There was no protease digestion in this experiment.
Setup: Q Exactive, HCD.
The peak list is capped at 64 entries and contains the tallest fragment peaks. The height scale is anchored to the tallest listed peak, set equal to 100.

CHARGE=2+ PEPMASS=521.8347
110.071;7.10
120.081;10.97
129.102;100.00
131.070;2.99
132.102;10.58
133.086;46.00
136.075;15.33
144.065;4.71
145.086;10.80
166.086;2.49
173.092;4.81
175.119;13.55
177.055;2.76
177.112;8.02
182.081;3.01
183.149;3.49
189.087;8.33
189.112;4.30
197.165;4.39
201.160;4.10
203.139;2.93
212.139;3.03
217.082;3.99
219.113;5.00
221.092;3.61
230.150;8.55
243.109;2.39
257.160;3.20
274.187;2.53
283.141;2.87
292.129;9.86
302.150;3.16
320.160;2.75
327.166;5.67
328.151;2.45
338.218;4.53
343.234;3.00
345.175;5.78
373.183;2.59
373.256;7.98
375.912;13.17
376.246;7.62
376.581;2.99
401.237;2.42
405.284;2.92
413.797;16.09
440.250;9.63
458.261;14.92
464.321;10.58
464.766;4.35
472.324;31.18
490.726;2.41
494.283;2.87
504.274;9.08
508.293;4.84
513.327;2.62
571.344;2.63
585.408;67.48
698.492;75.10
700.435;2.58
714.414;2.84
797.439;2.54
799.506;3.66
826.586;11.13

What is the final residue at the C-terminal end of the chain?
Arginine [R].

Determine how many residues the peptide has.
9 amino acid residues.

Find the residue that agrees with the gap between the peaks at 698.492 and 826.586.
Delta = 128.094; match: lysine (K) (residue mass 128.095).

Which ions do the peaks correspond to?
175.12: y1 +R
274.19: y2 +V
373.26: y3 +V
472.32: y4 +V
585.41: y5 +I
698.49: y6 +L
826.59: y7 +K
413.80: y7^2+
464.32: y8^2+ +T
217.08: b2 +DT
345.18: b3 +K
458.26: b4 +L
571.34: b5 +I
257.16: y2-NH3
405.28: y7-NH3^2+
327.17: b3-H2O
328.15: b3-NH3
440.25: b4-H2O
189.09: a2
212.14: int. TK-H2O
230.15: int. TK
343.23: int. TKL

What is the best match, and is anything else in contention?
DTKLIVVVR - high

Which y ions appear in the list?
y1, y2, y3, y4, y5, y6, y7 and y8.

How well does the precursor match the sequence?
From the calculated m/z, 521.8346, an error of +0.2 ppm follows.